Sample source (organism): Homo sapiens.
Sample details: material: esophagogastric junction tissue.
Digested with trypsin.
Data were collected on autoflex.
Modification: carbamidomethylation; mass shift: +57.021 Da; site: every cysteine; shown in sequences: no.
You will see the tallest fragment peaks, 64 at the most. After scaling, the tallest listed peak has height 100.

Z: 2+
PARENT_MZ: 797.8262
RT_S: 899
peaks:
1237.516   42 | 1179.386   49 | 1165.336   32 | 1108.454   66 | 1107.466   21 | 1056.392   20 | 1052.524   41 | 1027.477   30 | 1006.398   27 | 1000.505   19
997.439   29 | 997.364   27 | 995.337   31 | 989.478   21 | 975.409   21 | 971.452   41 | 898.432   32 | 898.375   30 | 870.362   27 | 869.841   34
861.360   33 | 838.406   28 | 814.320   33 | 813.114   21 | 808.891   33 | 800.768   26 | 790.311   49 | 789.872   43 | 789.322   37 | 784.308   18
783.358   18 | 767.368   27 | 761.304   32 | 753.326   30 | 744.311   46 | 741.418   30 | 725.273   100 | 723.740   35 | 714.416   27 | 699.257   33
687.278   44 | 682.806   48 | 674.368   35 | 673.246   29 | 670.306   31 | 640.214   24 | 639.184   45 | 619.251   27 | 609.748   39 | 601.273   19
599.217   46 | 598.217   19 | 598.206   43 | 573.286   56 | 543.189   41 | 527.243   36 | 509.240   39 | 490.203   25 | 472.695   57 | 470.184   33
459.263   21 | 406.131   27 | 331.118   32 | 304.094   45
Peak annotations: 598.217 (y4); 1107.466 (y8); 682.806 (y10^2+ +KE); 601.273 (b5); 761.304 (b6 +C); 898.375 (b7 +H); 997.439 (b8 +V); 609.748 (y9-H2O^2+); 470.184 (b4-H2O); 573.286 (a5); 789.322 (prec-NH3^2+)
ID: DDKELCHVCCMK
Match probability: 90%
Lower-ranked matches: -
Monoisotopic mass: 1593.6408 Da | Precursor mass error: -1.8 ppm | Protein match: Disintegrin and metalloproteinase domain-containing protein 10 (ADAM10, O14672) | Species: Homo sapiens | Neutral mass: 1593.638 Da | Residues the ladder does not order: K3-E4, C9-K12